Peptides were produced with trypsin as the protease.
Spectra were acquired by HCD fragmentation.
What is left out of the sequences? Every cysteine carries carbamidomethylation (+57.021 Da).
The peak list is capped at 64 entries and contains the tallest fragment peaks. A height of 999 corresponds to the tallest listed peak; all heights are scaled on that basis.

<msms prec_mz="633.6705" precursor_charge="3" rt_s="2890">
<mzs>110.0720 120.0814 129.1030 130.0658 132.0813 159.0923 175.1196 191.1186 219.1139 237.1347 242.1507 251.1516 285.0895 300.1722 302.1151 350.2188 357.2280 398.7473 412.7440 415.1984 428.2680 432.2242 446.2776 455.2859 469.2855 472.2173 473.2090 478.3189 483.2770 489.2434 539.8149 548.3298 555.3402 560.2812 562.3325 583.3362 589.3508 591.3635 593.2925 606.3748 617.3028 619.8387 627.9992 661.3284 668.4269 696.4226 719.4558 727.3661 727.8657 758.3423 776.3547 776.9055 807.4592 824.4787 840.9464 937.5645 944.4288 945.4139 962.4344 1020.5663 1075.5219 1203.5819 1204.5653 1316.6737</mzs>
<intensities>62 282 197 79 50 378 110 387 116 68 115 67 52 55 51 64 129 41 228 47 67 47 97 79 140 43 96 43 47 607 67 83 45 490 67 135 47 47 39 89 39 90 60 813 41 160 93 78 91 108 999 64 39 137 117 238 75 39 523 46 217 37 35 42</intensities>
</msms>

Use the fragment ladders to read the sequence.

Precursor (3+) at m/z 633.6705: neutral mass 1897.990 Da.

y-ion ladder, read starting at the C-terminus, from H2O plus a proton (19.018):
y1 175.1196: +156.1018 = R
y3 432.2242: +257.1046 = perhaps A + W, or E + Q (order unknown)
y4 489.2434: +57.0192 = G
y5 560.2812: +71.0378 = A
y6 661.3284: +101.0472 = T
y7 776.3547: +115.0263 = D
y8 962.4344: +186.0797 = W
y9 1075.5219: +113.0875 = L/I
y10 1203.5819: +128.0600 = Q
y11 1316.6737: +113.0918 = L/I
Subtracting the last y ion from MH+: 582.32 = a gap, not read here

b series read N-terminus first; origin at a proton (1.007):
b2 219.1139: +218.1066 = perhaps A + F (order unknown)
b4 446.2776: +227.1637 = perhaps K + V (order unknown)
b5 583.3362: +137.0586 = H
b6 696.4226: +113.0864 = L/I
b7 824.4787: +128.0561 = Q
b8 937.5645: +113.0858 = L/I

The steps fix [218.1066][227.1637]HLQLWDTAG[257.1046]R, where a mass stands for residues that they leave open. Read L as L or I.

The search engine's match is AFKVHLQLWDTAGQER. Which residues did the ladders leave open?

218.1066 = AF (calculated 218.106)
227.1637 = KV (calculated 227.163)
257.1046 = QE (calculated 257.101)
Peptide mass: 1897.980 Da (calculated).

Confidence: 0.99
Marked peaks:
| m/z | ion |
|---|---|
| 776.3547 | y7 |
| 661.3284 | y6 |
| 489.2434 | y4 |
| 962.4344 | y8 |
| 560.2812 | y5 |
| 191.1186 | a2 |
| 159.0923 | immonium W |
| 120.0814 | immonium F |
| 937.5645 | b8 |
| 412.7440 | b7 2+ |
| 1075.5219 | y9 |
| 696.4226 | b6 |
| 469.2855 | b8 2+ |
| 824.4787 | b7 |
| 583.3362 | b5 |
| 840.9464 | y14 2+ |
| 219.1139 | b2 |
| 242.1507 | int(LQ) |
| 175.1196 | y1 |
| 758.3423 | y7-H2O |
| 446.2776 | b4 |
| 473.2090 | y8-NH3 2+ |
| 727.8657 | y12 2+ M+1 |
| 619.8387 | b10 2+ |
| 727.3661 | y12 2+ |
| 944.4288 | y8-H2O |
| 237.1347 | int(VH) |
| 428.2680 | b4-H2O |
| 251.1516 | int(HL) |
| 350.2188 | int(VHL) |
| 776.9055 | y13 2+ |
| 110.0720 | immonium H |
| 627.9992 | prec-NH3 3+ |
| 300.1722 | int(LW) |
| 302.1151 | int(WD) |
| 432.2242 | y3 |
| 415.1984 | y3-NH3 |
| 555.3402 | a5 |
| 478.3189 | int(KVHL) |
| 472.2173 | y4-NH3 |
| 1316.6737 | y11 |
| 668.4269 | a6 |
| 945.4139 | y8-NH3 |
| 593.2925 | y10-H2O 2+ |
| 807.4592 | b7-NH3 |
| 1203.5819 | y10 |